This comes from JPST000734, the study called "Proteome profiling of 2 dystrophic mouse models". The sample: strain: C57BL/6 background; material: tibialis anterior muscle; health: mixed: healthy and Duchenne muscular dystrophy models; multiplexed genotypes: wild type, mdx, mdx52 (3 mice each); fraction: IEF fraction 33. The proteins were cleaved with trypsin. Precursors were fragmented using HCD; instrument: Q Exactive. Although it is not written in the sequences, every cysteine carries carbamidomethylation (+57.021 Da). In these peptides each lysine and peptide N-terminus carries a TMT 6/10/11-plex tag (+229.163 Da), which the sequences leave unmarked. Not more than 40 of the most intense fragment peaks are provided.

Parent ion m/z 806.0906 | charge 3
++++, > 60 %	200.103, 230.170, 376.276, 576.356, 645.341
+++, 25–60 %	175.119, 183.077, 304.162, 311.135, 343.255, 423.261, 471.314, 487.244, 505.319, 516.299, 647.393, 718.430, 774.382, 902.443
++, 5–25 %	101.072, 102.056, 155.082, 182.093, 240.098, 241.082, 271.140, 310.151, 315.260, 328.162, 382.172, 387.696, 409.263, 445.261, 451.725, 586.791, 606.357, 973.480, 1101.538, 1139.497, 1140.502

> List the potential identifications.
QSAEEQAQAQAQAQAAAEK (99%)

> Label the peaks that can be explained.
Q immonium 101.072; E immonium 102.056; tag ion 230.170; internal AQA 271.140; internal QAQ 328.162; y1 376.276; b2 445.261; y2 505.319; b3 516.299; y3 576.356; b4 645.341; y4 647.393; y5 718.430; b5 774.382; b6 902.443; b7 973.480; b8 1101.538

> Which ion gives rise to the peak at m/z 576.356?
The identity of the m/z 576.356 peak is y3: the last 3 residues (AEK), charge 1+.

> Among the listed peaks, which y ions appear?
y1, y2, y3, y4 and y5.